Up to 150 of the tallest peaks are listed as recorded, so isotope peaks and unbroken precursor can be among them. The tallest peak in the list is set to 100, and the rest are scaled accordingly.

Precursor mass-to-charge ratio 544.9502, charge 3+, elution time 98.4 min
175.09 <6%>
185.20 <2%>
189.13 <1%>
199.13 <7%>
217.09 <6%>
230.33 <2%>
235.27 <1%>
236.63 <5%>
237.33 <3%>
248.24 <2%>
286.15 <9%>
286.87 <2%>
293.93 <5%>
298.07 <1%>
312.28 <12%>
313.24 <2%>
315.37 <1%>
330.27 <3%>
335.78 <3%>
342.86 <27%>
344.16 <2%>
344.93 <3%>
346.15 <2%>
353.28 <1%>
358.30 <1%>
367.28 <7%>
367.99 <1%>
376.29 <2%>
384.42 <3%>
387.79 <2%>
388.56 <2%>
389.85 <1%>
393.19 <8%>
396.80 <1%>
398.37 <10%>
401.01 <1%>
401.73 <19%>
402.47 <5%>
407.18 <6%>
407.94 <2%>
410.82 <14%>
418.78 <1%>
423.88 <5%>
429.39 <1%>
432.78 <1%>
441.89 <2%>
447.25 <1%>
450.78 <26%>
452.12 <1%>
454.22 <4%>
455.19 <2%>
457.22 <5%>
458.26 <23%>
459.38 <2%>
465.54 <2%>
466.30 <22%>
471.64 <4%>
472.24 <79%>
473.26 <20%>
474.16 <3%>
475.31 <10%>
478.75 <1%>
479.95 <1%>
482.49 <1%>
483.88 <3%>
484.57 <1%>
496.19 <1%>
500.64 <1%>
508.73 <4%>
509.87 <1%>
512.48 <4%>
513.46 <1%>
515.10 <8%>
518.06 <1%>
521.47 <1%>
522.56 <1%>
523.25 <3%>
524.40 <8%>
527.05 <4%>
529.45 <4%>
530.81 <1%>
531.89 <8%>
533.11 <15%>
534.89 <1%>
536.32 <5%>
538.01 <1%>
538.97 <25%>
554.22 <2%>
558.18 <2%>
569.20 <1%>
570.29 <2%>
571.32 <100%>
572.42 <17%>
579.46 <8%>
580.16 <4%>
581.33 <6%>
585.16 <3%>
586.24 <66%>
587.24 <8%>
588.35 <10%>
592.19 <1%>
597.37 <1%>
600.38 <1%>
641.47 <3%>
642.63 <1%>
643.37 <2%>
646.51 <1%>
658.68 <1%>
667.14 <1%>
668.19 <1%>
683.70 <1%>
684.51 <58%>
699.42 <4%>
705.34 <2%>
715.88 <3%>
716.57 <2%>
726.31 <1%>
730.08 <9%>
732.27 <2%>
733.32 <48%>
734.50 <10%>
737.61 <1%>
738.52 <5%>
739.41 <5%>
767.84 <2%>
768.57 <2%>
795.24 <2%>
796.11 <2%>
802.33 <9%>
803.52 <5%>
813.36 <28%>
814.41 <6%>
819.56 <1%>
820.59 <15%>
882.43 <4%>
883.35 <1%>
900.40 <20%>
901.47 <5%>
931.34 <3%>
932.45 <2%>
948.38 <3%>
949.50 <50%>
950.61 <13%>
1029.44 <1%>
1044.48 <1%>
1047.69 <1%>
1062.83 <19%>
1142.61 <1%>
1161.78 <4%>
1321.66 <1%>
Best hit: [TMT6plex]-IDQFSELVC[Carbamidomethyl]HR
ID confidence: high, 99%
Next best: nothing close
Modifications: a TMT 6/10/11-plex tag on the N-terminus and carbamidomethylation on C9
Molecular formula: C68[13C]4H114N19[15N]O21S
Calculated mass: 1631.8293 Da
Explained intensity: 75%
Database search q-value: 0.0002
From protein: V-type proton ATPase subunit C (PAPYR_2569, A0ABQ8USQ3)
Precursor neutral mass: 1631.829 Da
Order not fixed by the main ion series: I1-D2
Identified fragments: 175.09: y1, 286.15: y4++, 312.28: y2, 342.86: y5++, 398.37: y6-H2O++, 401.73: b5-H2O++, 407.18: y6++, 410.82: b5++, 450.78: y7++, 454.22: y3-H2O, 458.26: b2, 459.38: b2 M+1, 466.30: b6-H2O++, 472.24: y3, 473.26: y3 M+1, 475.31: b6++, 524.40: y8++, 531.89: b7++, 538.97: p-H2O+++, 554.22: y4-NH3, 571.32: y4, 572.42: y4 M+1, 579.46: y9-H2O++, 581.33: b8++, 586.24: b3, 587.24: b3 M+1, 588.35: y9++, 684.51: y5, 730.08: b10++, 733.32: b4, 734.50: b4 M+1, 813.36: y6, 814.41: y6 M+1, 820.59: b5, 900.40: y7, 901.47: y7 M+1, 949.50: b6, 950.61: b6 M+1, 1062.83: b7, 1161.78: b8

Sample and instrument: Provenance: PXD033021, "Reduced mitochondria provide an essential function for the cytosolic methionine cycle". Sample source (organism): Paratrimastix pyriformis. Recorded for this sample: material: cells; tmt channels: differential centrifugation subcellular fractions (LOPIT). Protease: trypsin. MS/MS on Orbitrap Fusion, fragmentation by CID. Expect fragment mass errors of up to 0.5 m/z.